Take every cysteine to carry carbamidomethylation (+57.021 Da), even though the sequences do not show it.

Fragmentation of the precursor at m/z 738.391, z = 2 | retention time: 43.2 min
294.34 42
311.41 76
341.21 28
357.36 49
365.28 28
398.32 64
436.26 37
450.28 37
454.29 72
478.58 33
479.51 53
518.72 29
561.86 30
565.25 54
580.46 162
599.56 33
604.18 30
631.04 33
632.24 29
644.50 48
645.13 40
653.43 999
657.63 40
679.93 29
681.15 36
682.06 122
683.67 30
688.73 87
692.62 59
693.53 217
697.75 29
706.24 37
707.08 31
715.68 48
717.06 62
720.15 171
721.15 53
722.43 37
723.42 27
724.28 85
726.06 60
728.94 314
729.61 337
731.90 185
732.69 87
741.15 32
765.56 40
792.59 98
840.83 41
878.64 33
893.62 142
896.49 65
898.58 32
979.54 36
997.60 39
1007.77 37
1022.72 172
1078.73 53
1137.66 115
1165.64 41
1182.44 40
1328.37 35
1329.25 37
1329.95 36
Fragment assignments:
294.34 y2 +FK
365.28 y3 +A
479.51 y4 +N
580.46 y5 +T
693.53 y6 +I
792.59 y7 +V
893.62 y8 +T
1022.72 y9 +E
1137.66 y10 +D
653.43 y12(2+) +PA
682.06 y13(2+) +G
454.29 b5
896.49 b9
997.60 b10 +T
436.26 b5-18
765.56 b8-18
878.64 b9-18
979.54 b10-18
1165.64 b12-17
311.41 a4
729.61 parent-18(2+)
Best candidate: IGPADETVITNAFK
How sure: firm, 99%
Modified residues: none; Share of listed intensity explained: 55%; Measured neutral mass: 1474.767 Da; Order taken from the database: P3-A4, F13-K14

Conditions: Experimental condition: organism: Glycine max (soybean). The digestion used trypsin. The mass spectrometer used for acquisition was LTQ Orbitrap. Expect fragment mass errors of up to 0.5 m/z.